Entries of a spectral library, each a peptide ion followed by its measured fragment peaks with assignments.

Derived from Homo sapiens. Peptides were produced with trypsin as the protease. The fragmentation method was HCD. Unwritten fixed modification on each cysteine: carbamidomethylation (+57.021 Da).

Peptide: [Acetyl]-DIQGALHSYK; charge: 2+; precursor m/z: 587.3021
110.072	13 "Imm-H"
120.081	19
129.103	26 "y(1)-H2O"
130.087	12 "y(1)-NH3"
131.118	6
136.076	11 "Imm-Y"
147.113	20 "y(1)"
157.134	14 "internal AL-CO"
175.119	21
185.129	14 "internal AL"
201.125	7
204.135	9
216.099	5
225.125	10
229.119	5
233.166	5
242.150	22 "internal IQ"
243.135	5 "a(2)"
246.092	7
255.020	7
271.129	27 "b(2)"
271.178	7
272.173	6
274.015	7
284.010	9
299.174	5 "internal IQG"
300.157	6
310.179	7 "y(2)"
317.220	6
379.211	7 "internal GALH"
397.208	21 "y(3)"
401.288	39
443.233	17 "y(8)-H2O^2+"
443.727	34 "y(8)-NH3^2+"
456.210	16 "b(4)"
457.738	18
466.246	8
491.261	10
496.998	7
508.781	12 "y(9)^2+"
516.262	5 "y(4)-H2O"
527.253	7 "b(5)"
534.269	21 "y(4)"
570.328	6
577.284	6
578.300	5 "precursor-H2O^2+"
578.798	7 "precursor-H2O^2+ M+1"
611.299	6
614.350	8
647.350	17 "y(5)"
703.401	7
718.390	9 "y(6)"
757.390	10
775.410	100 "y(7)"
777.401	8 "b(7)"
817.422	8
885.466	6 "y(8)-H2O"
886.445	36 "y(8)-NH3"
903.471	18 "y(8)"
914.464	12
915.482	5
918.497	9
930.496	5
989.525	11
How sure: secure, 99%

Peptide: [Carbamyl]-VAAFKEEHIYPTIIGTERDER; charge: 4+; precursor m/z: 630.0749
143.081	23 "b(1)"
147.113	10
157.097	12
159.092	17
171.113	9 "internal IG"
173.056	14
173.128	23
175.119	23 "y(1)"
199.181	9
201.123	16
214.119	30 "b(2)"
215.139	14 "internal TI"
225.099	11
243.133	12
285.156	11 "b(3)"
286.140	17
304.161	76 "y(2)"
315.203	25
357.177	12
429.562	11 "y(11)^3+"
459.256	19
464.239	9
469.313	23
478.235	35 "b(8)^2+"
594.806	14
619.326	13
619.573	19
643.839	100 "y(11)^2+"
645.320	11
696.023	18 "y(17)^3+"
703.361	11
716.343	10
718.338	12
725.370	74 "y(12)^2+"
745.044	24 "y(18)^3+"
768.727	28 "y(19)^3+"
775.392	9
781.913	26 "y(13)^2+"
784.397	10
785.409	13
792.406	41 "y(20)^3+"
803.377	22
813.388	11
818.404	15 "b(7)"
824.405	11
831.422	13
845.372	10 "y(7)-NH3"
850.439	13 "y(14)^2+"
860.448	9
862.420	13
872.487	9
889.430	9
902.456	19
912.453	9
914.960	11 "y(15)^2+"
938.442	11 "b(8)-NH3"
955.462	17 "b(8)"
959.508	12
973.506	11
979.484	13 "y(16)^2+"
983.516	25
1036.530	9
1103.561	19
1146.583	16
How sure: secure, 99%

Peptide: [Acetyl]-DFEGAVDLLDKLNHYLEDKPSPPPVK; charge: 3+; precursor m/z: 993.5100
110.072	67 "Imm-H"
120.081	100 "Imm-F"
129.103	31 "y(1)-H2O"
130.087	18 "y(1)-NH3"
136.076	34 "Imm-Y"
147.113	32 "y(1)"
175.119	19
215.140	21
252.110	82 "internal NH"
275.102	24
277.119	46 "a(2)"
278.155	19
305.114	42 "b(2)"
334.142	22 "internal FEG"
347.183	38
365.194	44 "internal LNH"
432.140	31
434.155	33 "b(3)"
440.287	33 "y(4)"
450.120	33
474.073	37
489.162	75
491.177	98 "b(4)"
496.240	19
526.078	30
537.341	85 "y(5)"
538.353	24
554.283	22
560.199	54
562.216	53 "b(5)"
571.349	22
597.115	61
611.265	30
703.339	18
721.427	54 "y(7)"
829.354	26
849.131	24 "y(23)^3+"
849.516	52 "y(8)"
849.788	26
931.510	54 "y(16)^2+"
941.502	24
960.407	51
964.563	20 "y(9)"
984.985	24
987.512	25 "precursor-H2O^3+"
989.532	45
1025.556	58
1045.576	22 "y(18)^2+"
1046.565	21
1093.599	39 "y(10)"
1102.117	25 "y(19)^2+"
1114.655	25
1156.589	22
1159.627	75 "y(20)^2+"
1206.679	39 "y(11)"
1209.168	52 "y(21)^2+"
1273.205	49 "y(23)^2+"
1274.670	33
1290.649	29
1291.639	38
1369.734	19 "y(12)"
1370.742	22 "y(12) M+1"
1375.700	19
1620.794	27
How sure: secure, 99%